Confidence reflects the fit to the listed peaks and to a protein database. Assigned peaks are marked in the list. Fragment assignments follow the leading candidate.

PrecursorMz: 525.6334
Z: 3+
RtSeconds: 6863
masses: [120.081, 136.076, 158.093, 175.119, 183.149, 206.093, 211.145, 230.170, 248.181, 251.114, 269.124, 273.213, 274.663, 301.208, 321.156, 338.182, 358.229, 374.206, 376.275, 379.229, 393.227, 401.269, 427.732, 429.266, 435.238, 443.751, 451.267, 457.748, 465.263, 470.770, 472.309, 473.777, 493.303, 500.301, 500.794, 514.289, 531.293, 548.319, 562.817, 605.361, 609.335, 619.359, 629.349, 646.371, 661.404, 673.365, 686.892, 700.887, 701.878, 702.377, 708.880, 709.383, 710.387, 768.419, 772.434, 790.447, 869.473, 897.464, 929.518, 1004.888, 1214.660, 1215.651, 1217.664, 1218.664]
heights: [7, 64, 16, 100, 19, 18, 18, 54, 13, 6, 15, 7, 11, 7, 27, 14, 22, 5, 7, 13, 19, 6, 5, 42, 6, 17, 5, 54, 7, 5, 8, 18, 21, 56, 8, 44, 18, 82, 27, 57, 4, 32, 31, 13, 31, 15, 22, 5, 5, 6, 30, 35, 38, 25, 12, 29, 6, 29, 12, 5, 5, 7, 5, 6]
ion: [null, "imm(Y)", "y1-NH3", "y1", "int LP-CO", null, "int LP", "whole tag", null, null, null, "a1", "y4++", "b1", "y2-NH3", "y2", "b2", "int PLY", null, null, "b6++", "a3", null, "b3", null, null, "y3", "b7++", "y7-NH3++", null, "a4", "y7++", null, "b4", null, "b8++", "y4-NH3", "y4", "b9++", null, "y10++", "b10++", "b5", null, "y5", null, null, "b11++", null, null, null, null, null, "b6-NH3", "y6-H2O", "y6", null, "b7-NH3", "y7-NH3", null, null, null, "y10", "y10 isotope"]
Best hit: [TMT6plex]-AGAAERELPLYR
Confidence: confident
Modified residues: a TMT 6/10/11-plex tag on the N-terminus
Precursor mass error: +0.3 ppm
Cleavages seen: 11 of 11
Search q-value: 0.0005
Organism: Homo sapiens

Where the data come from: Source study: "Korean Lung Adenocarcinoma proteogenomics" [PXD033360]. The biological material was derived from Homo sapiens. The sample: material: lung tissue; clinical group: never-smoker lung adenocarcinoma without EGFR or ALK alteration; extract: tryptic peptides, high-pH reversed-phase fraction, global proteome; fraction: 7. The proteins underwent trypsin digestion. Instrument used: Q Exactive. Fragmentation used: HCD.